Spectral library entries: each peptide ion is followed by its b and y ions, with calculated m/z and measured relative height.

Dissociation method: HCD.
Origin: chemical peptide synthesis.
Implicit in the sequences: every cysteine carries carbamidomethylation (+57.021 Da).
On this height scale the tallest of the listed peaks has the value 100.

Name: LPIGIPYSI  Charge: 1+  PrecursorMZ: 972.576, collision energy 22
211.1441:2% b2
324.2282:1% b3
381.2496:23% b4
479.2500:68% y4
494.3337:100% b5
591.3865:3% b6
592.3341:3% y5
649.3555:6% y6
754.4498:9% b7
762.4396:2% y7
841.4818:11% b8
859.4924:6% y8

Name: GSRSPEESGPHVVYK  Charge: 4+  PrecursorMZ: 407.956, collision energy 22
145.0608:6% b2
147.1128:12% y1
194.6006:4% b4^2
243.1270:43% b5^2
296.1642:3% y8^3
301.1619:6% b3
307.6483:36% b6^2
310.1761:9% y2
323.1896:3% y5^2
339.1784:1% y9^3
371.7159:13% y6^2
372.1696:12% b7^2
374.5038:3% b11^3
388.1939:35% b4
400.2267:29% y7^2
409.2445:9% y3
414.5435:16% y11^3
415.6856:1% b8^2
443.7427:100% y8^2
495.5879:23% y13^3
508.2640:72% y9^2
524.5986:29% y14^3
561.2521:4% b11^2
572.7853:13% y10^2
614.2892:17% b6
621.3117:4% y11^2
645.3719:3% y5
660.3206:4% b13^2
742.4246:3% y6
799.4461:3% y7

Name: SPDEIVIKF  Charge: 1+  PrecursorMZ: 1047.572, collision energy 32
185.0921:4% b2
294.1812:23% y2
300.1190:16% b3
407.2653:5% y3
429.1616:87% b4
506.3337:9% y4
542.2457:100% b5
641.3141:65% b6
754.3981:11% b7

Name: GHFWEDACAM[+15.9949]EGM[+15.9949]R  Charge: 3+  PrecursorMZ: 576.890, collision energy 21
175.1190:7% y1
195.0876:11% b2
322.1544:5% y2
328.1306:31% y5^2
329.1426:1% b5^2
342.1561:10% b3
363.6491:48% y6^2
379.1758:49% y3
386.6561:10% b6^2
422.1747:46% b7^2
443.6644:62% y7^2
479.1830:20% y8^2
502.1900:34% b8^2
508.2184:67% y4
528.2354:11% b4
536.6965:4% y9^2
537.7086:26% b9^2
611.2263:26% b10^2
655.2538:98% y5
657.2780:20% b5
675.7476:13% b11^2
694.2574:7% y11^2
726.2909:100% y6
767.7916:6% y12^2
772.3049:35% b6
777.7759:2% b13^2
843.3420:78% b7
886.3216:31% y7
957.3587:2% y8
1003.3727:34% b8
1074.4098:21% b9

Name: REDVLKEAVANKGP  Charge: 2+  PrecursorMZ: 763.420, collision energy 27
173.0921:1% y2
286.1510:1% b2
301.1870:8% y3
401.1779:8% b3
415.2299:3% y4
486.2671:4% y5
500.2463:2% b4
556.3090:3% b10^2
585.3355:1% y6
613.3304:10% b5
656.3726:4% y7
677.3779:100% b12^2
705.8886:61% b13^2
741.4254:6% b6
785.4152:2% y8
870.4680:4% b7
913.5101:2% y9
941.5051:3% b8
1040.5735:9% b9
1111.6106:10% b10
1125.6626:3% y11
1225.6536:7% b11